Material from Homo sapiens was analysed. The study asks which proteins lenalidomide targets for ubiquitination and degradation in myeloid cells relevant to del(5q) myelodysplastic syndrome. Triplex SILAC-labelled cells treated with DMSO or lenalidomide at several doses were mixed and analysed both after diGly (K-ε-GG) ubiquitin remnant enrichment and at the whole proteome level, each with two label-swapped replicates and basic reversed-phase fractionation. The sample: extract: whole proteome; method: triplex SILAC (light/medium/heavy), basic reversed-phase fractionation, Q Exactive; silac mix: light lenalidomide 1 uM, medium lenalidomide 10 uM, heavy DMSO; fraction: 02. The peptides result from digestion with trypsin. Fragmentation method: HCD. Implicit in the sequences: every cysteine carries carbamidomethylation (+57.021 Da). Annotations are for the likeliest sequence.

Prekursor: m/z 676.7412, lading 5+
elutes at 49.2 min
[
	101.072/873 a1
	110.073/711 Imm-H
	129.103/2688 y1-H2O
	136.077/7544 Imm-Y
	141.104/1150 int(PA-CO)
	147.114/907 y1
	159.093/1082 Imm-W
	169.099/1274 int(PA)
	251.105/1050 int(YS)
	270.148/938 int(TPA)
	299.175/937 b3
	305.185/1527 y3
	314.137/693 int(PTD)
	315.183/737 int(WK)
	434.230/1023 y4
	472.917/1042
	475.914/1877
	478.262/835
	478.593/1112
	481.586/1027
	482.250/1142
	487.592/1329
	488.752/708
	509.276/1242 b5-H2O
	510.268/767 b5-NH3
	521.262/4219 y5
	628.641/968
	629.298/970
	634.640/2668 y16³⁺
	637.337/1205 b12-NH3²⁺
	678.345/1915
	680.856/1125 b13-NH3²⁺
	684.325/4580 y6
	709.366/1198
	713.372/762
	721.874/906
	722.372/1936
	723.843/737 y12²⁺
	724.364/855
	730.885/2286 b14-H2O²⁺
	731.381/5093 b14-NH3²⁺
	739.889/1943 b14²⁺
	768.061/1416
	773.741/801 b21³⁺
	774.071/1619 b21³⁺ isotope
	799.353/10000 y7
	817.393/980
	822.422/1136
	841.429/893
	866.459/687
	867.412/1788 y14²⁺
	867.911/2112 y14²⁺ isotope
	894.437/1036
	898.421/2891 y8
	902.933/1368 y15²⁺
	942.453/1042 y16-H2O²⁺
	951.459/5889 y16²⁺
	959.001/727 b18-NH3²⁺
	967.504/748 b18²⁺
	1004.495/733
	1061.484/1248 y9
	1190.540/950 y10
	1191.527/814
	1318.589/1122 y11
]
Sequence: QGLLDKHGKPTDSTPATWKQEYVDYSESAK
Reliability: very high, 99%
Mods: none
Calculated monoisotopic mass: 3378.6368 Da
Precursor mass error: +9.7 ppm
Explained intensity: 76%
From protein: H/ACA ribonucleoprotein complex subunit DKC1 (DKC1, O60832)
Species: Homo sapiens